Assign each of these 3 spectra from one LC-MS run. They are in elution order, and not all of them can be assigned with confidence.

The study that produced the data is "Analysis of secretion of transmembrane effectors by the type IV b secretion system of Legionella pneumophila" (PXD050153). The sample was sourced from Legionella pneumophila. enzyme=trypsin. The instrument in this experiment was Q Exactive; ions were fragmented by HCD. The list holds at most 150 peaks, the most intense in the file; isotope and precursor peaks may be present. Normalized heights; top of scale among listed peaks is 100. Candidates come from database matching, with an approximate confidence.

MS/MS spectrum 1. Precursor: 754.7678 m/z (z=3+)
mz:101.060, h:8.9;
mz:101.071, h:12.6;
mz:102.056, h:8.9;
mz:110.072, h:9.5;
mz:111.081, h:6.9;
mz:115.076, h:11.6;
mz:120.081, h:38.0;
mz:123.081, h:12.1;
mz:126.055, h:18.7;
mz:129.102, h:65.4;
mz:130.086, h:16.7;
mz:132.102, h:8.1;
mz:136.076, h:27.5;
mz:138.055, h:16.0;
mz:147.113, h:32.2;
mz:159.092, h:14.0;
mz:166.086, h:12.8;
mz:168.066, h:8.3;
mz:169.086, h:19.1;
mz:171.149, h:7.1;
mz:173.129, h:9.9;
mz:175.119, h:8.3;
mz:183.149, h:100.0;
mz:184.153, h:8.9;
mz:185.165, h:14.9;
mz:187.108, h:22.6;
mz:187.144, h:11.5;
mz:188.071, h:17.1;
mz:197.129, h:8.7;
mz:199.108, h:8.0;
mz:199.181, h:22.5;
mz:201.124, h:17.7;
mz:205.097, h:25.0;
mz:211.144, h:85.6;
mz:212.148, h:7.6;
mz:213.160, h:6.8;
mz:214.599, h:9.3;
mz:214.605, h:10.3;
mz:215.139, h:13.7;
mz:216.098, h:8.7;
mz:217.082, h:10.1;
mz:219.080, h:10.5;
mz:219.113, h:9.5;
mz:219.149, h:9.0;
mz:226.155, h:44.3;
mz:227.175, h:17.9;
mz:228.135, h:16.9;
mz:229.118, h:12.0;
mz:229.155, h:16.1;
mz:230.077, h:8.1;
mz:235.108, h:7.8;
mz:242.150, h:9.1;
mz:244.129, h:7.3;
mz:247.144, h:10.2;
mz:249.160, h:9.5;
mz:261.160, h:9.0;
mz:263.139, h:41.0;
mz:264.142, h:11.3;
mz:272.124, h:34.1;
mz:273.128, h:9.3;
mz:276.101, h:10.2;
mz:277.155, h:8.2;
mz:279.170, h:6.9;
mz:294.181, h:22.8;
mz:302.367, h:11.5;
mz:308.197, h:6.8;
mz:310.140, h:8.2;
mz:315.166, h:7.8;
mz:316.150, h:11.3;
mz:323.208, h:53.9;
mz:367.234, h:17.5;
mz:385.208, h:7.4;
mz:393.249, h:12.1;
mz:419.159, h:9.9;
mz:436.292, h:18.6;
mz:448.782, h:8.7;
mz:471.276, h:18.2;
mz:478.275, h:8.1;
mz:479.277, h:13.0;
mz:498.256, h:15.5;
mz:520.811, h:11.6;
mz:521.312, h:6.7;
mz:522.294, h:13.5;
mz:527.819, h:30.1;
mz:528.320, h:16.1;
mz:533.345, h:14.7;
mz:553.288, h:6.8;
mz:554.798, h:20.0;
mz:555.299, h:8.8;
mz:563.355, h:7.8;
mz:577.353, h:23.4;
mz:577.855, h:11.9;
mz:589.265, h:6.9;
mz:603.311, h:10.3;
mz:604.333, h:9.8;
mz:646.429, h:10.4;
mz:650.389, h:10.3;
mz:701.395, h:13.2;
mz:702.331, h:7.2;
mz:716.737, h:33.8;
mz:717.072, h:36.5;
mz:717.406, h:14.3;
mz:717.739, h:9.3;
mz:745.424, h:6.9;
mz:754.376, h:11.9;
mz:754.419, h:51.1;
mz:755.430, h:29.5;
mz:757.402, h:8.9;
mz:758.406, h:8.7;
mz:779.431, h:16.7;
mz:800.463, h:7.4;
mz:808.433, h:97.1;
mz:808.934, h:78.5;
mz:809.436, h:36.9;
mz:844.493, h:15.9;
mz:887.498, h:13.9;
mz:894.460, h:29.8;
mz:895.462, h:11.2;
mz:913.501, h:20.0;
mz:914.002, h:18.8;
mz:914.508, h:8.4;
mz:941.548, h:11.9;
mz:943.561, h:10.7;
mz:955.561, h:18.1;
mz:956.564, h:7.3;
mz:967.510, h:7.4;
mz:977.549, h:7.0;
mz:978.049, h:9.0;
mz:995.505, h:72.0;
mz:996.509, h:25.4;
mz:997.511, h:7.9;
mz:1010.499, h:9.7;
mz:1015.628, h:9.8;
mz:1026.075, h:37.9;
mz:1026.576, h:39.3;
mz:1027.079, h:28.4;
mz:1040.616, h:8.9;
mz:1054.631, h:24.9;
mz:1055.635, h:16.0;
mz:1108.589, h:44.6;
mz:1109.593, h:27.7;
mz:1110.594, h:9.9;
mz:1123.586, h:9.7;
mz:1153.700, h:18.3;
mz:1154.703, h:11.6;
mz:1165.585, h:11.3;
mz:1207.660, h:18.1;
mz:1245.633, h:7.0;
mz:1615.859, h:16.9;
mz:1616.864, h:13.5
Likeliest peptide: LPPKPLPPDVVITDEKEVFK via the M+1 peak (99%)
Annotated peaks:
y1: 147.113
y2: 294.181
y3: 393.249
y3++: 197.129
y4: 522.294
y5: 650.389
y6: 779.431
y7: 894.460
y8: 995.505
y8++: 498.256
y9: 1108.589
y9++: 554.798
y10: 1207.660
y10++: 604.333
y14: 1615.859
y14++: 808.433
y16++: 913.501
y17++: 977.549
y18++: 1026.075
y19+++: 716.737
b2: 211.144
b3: 308.197
b4: 436.292
b5: 533.345
b6: 646.429
b9: 955.561
b10: 1054.631
b10++: 527.819
b11: 1153.700
b11++: 577.353
y1-H2O: 129.102
y1-NH3: 130.086
y2-NH3: 277.155
a2: 183.149
VI-CO internal: 185.165
IT-CO internal: 187.144
EV-CO internal: 201.124
VI internal: 213.160
IT internal: 215.139
TD internal: 217.082
VF-CO internal: 219.149
PK internal: 226.155
EV internal: 229.118
VF internal: 247.144
PPD internal: 310.140
PPK internal: 323.208
immonium E: 102.056
immonium F: 120.081
a2 isotope: 184.153
b2 isotope: 212.148
b10++ isotope: 528.320
y9++ isotope: 555.299
b11++ isotope: 577.855
y19+++ isotope: 717.072
y19+++ 2nd isotope: 717.406
y19+++ 3rd isotope: 717.739
y14++ isotope: 808.934
y14++ 2nd isotope: 809.436
y7 isotope: 895.462
y16++ isotope: 914.002
y16++ 2nd isotope: 914.508
b9 isotope: 956.564
y17++ isotope: 978.049
y8 isotope: 996.509
y8 2nd isotope: 997.511
y18++ isotope: 1026.576
y18++ 2nd isotope: 1027.079
b10 isotope: 1055.635
y9 isotope: 1109.593
y9 2nd isotope: 1110.594
b11 isotope: 1154.703
y14 isotope: 1616.864

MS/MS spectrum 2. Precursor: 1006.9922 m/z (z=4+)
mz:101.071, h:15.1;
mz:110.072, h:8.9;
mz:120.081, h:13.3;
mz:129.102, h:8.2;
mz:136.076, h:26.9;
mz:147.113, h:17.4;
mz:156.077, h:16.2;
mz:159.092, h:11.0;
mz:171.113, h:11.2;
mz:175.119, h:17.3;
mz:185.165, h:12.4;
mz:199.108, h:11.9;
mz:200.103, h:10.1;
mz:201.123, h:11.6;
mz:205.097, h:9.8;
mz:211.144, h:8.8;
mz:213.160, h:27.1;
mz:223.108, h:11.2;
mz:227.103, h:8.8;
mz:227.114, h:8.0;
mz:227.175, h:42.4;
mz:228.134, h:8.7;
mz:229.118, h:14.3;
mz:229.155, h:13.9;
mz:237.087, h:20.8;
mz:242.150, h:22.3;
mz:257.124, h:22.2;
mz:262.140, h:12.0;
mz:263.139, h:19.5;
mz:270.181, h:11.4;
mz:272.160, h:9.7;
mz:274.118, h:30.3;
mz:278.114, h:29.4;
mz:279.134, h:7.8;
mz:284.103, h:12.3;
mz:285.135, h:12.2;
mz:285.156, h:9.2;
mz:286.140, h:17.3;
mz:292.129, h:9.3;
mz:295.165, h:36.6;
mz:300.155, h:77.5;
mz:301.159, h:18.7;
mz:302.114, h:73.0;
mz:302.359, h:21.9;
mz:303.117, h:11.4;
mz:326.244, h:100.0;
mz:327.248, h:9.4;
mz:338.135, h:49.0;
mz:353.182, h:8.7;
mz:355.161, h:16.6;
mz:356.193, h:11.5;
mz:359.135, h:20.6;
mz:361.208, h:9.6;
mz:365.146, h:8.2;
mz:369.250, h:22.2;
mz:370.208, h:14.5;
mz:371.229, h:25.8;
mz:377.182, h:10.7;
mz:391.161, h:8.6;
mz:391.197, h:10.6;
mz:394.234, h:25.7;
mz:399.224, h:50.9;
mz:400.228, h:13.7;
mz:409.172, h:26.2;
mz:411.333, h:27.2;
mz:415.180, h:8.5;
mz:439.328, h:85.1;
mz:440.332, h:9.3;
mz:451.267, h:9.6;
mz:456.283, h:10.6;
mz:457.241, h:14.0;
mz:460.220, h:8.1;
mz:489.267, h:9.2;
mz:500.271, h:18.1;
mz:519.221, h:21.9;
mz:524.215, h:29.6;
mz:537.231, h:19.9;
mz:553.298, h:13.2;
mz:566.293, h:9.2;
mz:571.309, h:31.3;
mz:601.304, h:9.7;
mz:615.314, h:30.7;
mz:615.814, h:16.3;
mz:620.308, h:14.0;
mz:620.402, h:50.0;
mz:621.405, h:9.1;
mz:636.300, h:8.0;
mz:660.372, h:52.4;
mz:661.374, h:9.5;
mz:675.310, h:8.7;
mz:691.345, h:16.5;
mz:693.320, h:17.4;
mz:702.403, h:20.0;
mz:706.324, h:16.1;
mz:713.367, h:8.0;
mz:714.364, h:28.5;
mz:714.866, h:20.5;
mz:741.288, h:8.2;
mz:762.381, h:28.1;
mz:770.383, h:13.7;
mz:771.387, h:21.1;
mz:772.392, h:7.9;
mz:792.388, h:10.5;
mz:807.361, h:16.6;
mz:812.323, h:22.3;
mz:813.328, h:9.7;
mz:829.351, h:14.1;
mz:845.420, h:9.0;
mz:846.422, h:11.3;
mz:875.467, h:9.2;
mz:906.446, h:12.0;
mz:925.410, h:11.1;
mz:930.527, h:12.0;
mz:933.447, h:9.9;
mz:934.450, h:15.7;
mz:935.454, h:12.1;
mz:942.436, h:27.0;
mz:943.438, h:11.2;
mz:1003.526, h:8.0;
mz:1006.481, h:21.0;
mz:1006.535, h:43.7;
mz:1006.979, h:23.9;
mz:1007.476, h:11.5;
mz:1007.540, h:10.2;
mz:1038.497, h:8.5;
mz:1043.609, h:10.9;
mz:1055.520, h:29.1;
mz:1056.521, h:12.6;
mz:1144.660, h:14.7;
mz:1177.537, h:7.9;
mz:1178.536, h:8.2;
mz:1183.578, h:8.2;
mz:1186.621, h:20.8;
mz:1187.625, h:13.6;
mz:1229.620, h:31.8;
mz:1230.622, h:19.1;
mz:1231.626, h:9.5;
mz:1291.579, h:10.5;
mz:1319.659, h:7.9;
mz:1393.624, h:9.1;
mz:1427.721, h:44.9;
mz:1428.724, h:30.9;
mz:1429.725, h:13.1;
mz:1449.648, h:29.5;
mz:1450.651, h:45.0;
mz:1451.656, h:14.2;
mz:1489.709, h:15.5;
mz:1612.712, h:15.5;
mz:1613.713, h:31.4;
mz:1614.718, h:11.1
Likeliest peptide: QPEM[+15.9949]QQALIQQLQNSQGQSNQAEPTPEQIAAMQVDK via the M+2 peak (80%); alternatively something unlisted (20%)
Annotated peaks:
y1: 147.113
y2: 262.140
y3: 361.208
y4: 489.267
y5: 620.308
y6: 691.345
y7: 762.381
y8: 875.467
y9: 1003.526
y11: 1229.620
y11++: 615.314
y13: 1427.721
y13++: 714.364
b3: 355.161
b7: 829.351
b8: 942.436
b9: 1055.520
b10: 1183.578
y1-H2O: 129.102
b3-NH3: 338.135
b6-NH3: 741.288
b7-NH3: 812.323
b8-NH3: 925.410
b9-NH3: 1038.497
a1: 101.071
p++++: 1006.481
LQN internal: 356.193
IQQ internal: 370.208
y11++ isotope: 615.814
y13++ isotope: 714.866
b7-NH3 isotope: 813.328
b8 isotope: 943.438
b9 isotope: 1056.521
y11 isotope: 1230.622
y11 2nd isotope: 1231.626
y13 isotope: 1428.724
y13 2nd isotope: 1429.725

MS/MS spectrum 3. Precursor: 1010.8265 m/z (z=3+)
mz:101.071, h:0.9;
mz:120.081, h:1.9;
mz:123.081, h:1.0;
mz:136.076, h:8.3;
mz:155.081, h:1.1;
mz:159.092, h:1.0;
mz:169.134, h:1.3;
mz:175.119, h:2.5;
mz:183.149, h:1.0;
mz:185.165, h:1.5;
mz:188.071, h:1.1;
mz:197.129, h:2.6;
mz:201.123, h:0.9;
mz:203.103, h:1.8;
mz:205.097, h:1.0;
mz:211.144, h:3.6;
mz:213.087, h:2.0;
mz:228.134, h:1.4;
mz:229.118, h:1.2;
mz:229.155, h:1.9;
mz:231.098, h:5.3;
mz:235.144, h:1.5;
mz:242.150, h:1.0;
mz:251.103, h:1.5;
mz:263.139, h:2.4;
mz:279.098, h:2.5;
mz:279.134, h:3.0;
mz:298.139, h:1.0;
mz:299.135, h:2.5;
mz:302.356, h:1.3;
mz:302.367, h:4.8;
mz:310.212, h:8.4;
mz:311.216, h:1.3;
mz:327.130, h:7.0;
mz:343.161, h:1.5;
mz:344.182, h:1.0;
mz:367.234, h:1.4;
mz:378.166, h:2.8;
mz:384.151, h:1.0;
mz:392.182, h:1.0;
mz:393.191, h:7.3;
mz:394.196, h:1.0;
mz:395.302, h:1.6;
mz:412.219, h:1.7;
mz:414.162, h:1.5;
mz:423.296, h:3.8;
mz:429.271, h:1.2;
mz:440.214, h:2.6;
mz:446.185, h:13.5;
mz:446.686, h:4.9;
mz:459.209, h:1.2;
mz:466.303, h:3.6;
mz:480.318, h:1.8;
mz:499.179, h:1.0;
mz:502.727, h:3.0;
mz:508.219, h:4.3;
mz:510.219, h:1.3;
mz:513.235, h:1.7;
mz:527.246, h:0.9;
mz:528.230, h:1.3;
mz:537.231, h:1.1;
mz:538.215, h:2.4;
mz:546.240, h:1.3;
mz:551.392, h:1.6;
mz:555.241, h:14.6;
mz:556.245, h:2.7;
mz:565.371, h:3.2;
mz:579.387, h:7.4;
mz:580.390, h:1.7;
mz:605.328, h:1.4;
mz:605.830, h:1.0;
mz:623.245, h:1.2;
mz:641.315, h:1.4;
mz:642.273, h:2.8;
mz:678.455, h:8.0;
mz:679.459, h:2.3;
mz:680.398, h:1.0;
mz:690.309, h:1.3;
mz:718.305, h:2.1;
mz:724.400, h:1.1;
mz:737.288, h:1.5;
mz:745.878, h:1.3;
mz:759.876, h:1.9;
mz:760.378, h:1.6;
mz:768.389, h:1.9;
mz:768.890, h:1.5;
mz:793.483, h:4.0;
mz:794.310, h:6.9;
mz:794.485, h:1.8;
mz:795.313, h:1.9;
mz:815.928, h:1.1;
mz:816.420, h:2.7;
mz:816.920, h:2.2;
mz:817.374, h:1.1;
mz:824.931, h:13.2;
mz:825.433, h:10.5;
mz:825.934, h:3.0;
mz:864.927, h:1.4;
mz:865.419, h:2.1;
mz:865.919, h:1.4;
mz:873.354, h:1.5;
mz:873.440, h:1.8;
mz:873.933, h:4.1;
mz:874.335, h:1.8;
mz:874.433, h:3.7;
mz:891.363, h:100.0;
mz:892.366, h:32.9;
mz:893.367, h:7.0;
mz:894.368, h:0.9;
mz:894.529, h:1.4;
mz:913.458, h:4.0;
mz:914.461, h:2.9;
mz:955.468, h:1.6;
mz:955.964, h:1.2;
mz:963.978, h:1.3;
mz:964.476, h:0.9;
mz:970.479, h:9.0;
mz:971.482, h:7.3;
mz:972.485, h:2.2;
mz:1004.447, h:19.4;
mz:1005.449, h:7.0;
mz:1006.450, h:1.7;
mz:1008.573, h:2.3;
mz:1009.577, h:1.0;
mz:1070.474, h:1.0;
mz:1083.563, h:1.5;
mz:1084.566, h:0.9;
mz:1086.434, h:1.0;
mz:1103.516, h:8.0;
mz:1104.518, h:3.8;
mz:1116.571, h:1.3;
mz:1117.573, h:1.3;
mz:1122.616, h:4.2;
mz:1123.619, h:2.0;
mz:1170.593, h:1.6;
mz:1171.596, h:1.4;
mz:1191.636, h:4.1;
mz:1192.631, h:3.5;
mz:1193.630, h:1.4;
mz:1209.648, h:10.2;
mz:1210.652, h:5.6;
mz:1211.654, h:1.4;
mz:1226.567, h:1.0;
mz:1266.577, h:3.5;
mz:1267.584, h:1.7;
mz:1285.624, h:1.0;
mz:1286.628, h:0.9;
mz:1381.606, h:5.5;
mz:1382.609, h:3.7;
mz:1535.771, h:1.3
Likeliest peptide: IPVIGVVDTNNSPDNIDYVIPGNDDSMR via the M+1 peak (99%)
Annotated peaks:
y1: 175.119
y3: 393.191
y4: 508.219
y5: 623.245
y6: 737.288
y7: 794.310
y8: 891.363
y8++: 446.185
y9: 1004.447
y9++: 502.727
y10: 1103.516
y11: 1266.577
y12: 1381.606
b2: 211.144
b3: 310.212
b4: 423.296
b5: 480.318
b6: 579.387
b7: 678.455
b8: 793.483
b9: 894.529
b10: 1008.573
b11: 1122.616
b12: 1209.648
b15: 1535.771
y8-H2O: 873.354
y8-NH3: 874.335
b12-H2O: 1191.636
a2: 183.149
a4: 395.302
a6: 551.392
PG internal: 155.081
PV-CO internal: 169.134
PV internal: 197.129
ID-CO internal: 201.123
PD internal: 213.087
NI internal: 228.134
ID internal: 229.118
YV-CO internal: 235.144
DY-CO internal: 251.103
YV internal: 263.139
DY internal: 279.098
NSP internal: 299.135
PDN internal: 327.130
DNI internal: 343.161
PVIG internal: 367.234
DYV internal: 378.166
PGND internal: 384.151
IDY internal: 392.182
NSPD internal: 414.162
PDNI internal: 440.214
PVIGV internal: 466.303
PGNDD internal: 499.179
PDNID internal: 555.241
PVIGVV internal: 565.371
PDNIDY internal: 718.305
immonium Y: 136.076
b3 isotope: 311.216
y3 isotope: 394.196
y8++ isotope: 446.686
PDNID internal isotope: 556.245
b6 isotope: 580.390
b7 isotope: 679.459
b8 isotope: 794.485
y7 isotope: 795.313
y8 isotope: 892.366
y8 2nd isotope: 893.367
y8 3rd isotope: 894.368
y9 isotope: 1005.449
y9 2nd isotope: 1006.450
b10 isotope: 1009.577
y10 isotope: 1104.518
b11 isotope: 1123.619
b12-H2O isotope: 1192.631
b12-H2O 2nd isotope: 1193.630
b12 isotope: 1210.652
b12 2nd isotope: 1211.654
y11 isotope: 1267.584
y12 isotope: 1382.609